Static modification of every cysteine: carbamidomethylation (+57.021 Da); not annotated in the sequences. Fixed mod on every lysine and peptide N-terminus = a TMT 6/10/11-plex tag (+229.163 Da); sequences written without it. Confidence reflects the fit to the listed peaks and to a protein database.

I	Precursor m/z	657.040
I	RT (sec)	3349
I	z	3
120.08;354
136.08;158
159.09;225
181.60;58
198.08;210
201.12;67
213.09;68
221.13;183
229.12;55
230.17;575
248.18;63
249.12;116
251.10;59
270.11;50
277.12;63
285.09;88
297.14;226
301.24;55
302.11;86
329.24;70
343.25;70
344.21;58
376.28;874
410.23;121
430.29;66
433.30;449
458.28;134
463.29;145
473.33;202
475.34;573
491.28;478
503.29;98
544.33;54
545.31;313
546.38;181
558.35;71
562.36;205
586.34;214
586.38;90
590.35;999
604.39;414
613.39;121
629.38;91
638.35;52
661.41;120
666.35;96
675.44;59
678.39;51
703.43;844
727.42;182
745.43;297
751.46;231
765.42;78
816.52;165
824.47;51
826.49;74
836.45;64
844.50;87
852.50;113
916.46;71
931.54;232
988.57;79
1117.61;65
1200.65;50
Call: GGFVLLDGETFEVK
Certainty: 99%
Modified residues: only the fixed ones
Monoisotopic mass: 1968.0974 Da
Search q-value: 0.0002
Taxon: Rattus norvegicus
Measured neutral mass: 1968.098 Da
Fragment assignments: {"376.28": "y1", "475.34": "y2", "604.39": "y3", "751.46": "y4", "852.50": "y5", "344.21": "b2", "491.28": "b3", "590.35": "b4", "703.43": "b5", "816.52": "b6", "931.54": "b7", "988.57": "b8", "1117.61": "b9", "586.38": "y3-H2O", "1200.65": "b10-H2O", "463.29": "a3", "562.36": "a4", "675.44": "a5", "201.12": "LD-CO internal", "221.13": "TF-CO internal", "229.12": "LD internal", "249.12": "TF internal", "277.12": "FE internal", "120.08": "F immonium", "230.17": "intact tag"}

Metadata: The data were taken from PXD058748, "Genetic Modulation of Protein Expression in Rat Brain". Sample origin: Rattus norvegicus. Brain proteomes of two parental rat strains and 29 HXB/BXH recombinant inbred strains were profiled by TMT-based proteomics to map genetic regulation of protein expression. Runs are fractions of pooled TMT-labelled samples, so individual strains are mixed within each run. Sample details: material: whole brain. Protein digestion was performed with trypsin. Fragment spectra were generated by HCD and measured on Orbitrap Fusion.